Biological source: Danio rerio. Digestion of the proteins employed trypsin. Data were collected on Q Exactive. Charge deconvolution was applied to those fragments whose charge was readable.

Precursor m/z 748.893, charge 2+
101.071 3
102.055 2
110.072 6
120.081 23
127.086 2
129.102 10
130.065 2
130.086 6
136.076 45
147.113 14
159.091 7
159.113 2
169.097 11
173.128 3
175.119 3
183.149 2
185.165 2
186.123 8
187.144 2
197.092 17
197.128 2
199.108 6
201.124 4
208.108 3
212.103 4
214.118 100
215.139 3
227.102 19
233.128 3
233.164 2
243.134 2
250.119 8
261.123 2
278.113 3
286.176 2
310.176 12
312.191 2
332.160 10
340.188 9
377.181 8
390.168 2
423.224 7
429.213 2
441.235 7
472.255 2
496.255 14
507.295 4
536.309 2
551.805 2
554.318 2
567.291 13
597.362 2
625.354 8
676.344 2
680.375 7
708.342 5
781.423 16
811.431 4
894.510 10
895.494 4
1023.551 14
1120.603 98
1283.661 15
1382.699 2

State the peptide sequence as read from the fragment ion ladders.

Neutral precursor mass: 1495.771 Da, from m/z 748.893 at charge 2+.

Starting from water plus a proton (19.018), the y series reads from the C-terminus:
y1 147.113: +128.095 = K
y2 310.176: +163.063 = Y
y3 496.255: +186.079 = W
y4 567.291: +71.036 = A
y5 680.375: +113.084 = L/I
y6 781.423: +101.048 = T
y7 894.510: +113.087 = L/I
y8 1023.551: +129.041 = E
y9 1120.603: +97.052 = P
y10 1283.661: +163.058 = Y
From the final y ion to the whole peptide (MH+): 213.12 = a gap that could be G + R, or N + V

b-ion series, N-terminus onward, starting at 1.007 (a proton):
b2 214.118: +213.111 = a gap that could be G + R, or N + V
b3 377.181: +163.063 = Y

The steps fix [213.111]YPELTLAWYK, where a mass stands for residues that they leave open. L stands for leucine or isoleucine, which have the same mass.

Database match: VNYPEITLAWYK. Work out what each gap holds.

Gap 213.111 -> VN (213.111)
Whole peptide: calculated 1495.771 Da, measured 1495.771.

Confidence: 99%
Identified fragments:
| m/z | ion |
|---|---|
| 147.113 | y1 |
| 310.176 | y2 |
| 496.255 | y3 |
| 567.291 | y4 |
| 680.375 | y5 |
| 781.423 | y6 |
| 894.510 | y7 |
| 1023.551 | y8 |
| 1120.603 | y9 |
| 1283.661 | y10 |
| 214.118 | b2 |
| 377.181 | b3 |
| 129.102 | y1-H2O |
| 130.086 | y1-NH3 |
| 551.805 | y9-H2O++ |
| 197.092 | b2-NH3 |
| 186.123 | a2 |
| 187.144 | internal-IT-CO |
| 197.128 | internal-IT-H2O |
| 199.108 | internal-PE-CO |
| 215.139 | internal-IT |
| 227.102 | internal-PE |
| 233.128 | internal-YP-CO |
| 243.134 | internal-EI |
| 250.119 | internal-NY-CO |
| 261.123 | internal-YP |
| 278.113 | internal-NY |
| 286.176 | internal-TLA |
| 340.188 | internal-PEI |
| 390.168 | internal-YPE |
| 441.235 | internal-PEIT |
| 472.255 | internal-TLAW |
| 554.318 | internal-PEITL |
| 625.354 | internal-PEITLA |
| 102.055 | imm(E) |
| 136.076 | imm(Y) |
| 159.091 | imm(W) |